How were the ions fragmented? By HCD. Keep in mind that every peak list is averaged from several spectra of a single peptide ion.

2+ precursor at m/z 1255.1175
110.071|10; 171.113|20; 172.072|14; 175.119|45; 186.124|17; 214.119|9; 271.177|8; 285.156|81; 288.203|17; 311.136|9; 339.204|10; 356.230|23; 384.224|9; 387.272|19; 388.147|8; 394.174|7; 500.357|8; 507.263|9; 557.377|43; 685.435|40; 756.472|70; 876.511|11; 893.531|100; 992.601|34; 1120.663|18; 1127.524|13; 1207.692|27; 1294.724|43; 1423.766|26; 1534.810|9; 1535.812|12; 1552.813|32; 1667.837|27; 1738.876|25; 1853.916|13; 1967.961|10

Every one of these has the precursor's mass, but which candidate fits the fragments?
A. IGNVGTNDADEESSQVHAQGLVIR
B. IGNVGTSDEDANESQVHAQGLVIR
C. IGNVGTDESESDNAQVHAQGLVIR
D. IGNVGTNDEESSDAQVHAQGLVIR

A = IGNVGTNDADEESSQVHAQGLVIR.

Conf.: 99%
Matched peaks: y(1) +R at 175.119, y(2) +I at 288.203, y(3) +V at 387.272, y(4) +L at 500.357, y(5) +G at 557.377, y(6) +Q at 685.435, y(7) +A at 756.472, y(8) +H at 893.531, y(9) +V at 992.601, y(10) +Q at 1120.663, y(11) +S at 1207.692, y(12) +S at 1294.724, y(13) +E at 1423.766, y(14) +E at 1552.813, y(15) +D at 1667.837, y(16) +A at 1738.876, y(17) +D at 1853.916, b(2) +IG at 171.113, b(3) +N at 285.156, b(4) +V at 384.224, y(2)-NH3 at 271.177, y(8)-NH3 at 876.511, y(14)-H2O at 1534.810, a(4) at 356.230, int. GN at 172.072, int. NV-CO at 186.124, int. NV at 214.119, int. GTND at 388.147, Imm-H at 110.071, y(14)-H2O 13C at 1535.812